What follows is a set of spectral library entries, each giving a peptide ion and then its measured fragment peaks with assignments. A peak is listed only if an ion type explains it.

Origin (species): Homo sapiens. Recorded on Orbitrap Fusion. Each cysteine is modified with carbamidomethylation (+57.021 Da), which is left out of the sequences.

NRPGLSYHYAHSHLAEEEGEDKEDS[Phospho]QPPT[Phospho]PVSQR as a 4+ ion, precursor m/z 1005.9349
586.33/999 "y5+",981.94/780 "b17++"
981.69/755 "precursor-H3PO4++++ isotope",961.45/661 "y8+"
981.44/508 "precursor-H3PO4++++",481.23/408 "y8++"
973.44/365 "b17-NH3++",863.47/273 "y8-H3PO4+"
390.21/257 "y3+",922.41/231 "b24+++"
1197.04/210 "b21++",817.40/199 "b14++"
766.42/189 "y7-H3PO4+",1159.56/175 "b10+"
432.24/155 "y8-H3PO4++",917.43/152 "b16++"
580.29/129 "b10++",760.86/128 "b13++"
1139.52/118 "b20++",1001.43/117 "precursor-H2O++++"
1046.48/116 "b18++",669.37/112 "y6-H3PO4+"
271.15/112 "b2+",648.82/102 "b11++"
1481.66/101 "b26-H3PO4++",175.12/95 "y1+"
683.33/94 "b12-H2O++",925.46/94 "b8+"
544.77/93 "b9++",852.92/93 "b15++"
1088.52/92 "b9+",1158.53/92 "y10-H3PO4+"
463.24/89 "b8++",692.33/85 "b12++"
884.07/84 "b23+++",254.12/82 "b2-NH3+"
1383.64/76 "b12+",1296.62/75 "b11+"
376.13/75 "internal PPT[Phospho]",303.18/71 "y2+"
751.86/69 "b13-H2O++",788.40/65 "b7+"
916.40/60 "y16-H3PO4++",1072.48/58 "y9-NH3+"
1001.69/55 "precursor-NH3++++",841.06/53 "b22+++"
1060.53/52 "a9+",944.43/46 "y8-NH3+"
335.19/45 "y6-H3PO4++"
Assignment confidence: high, 99%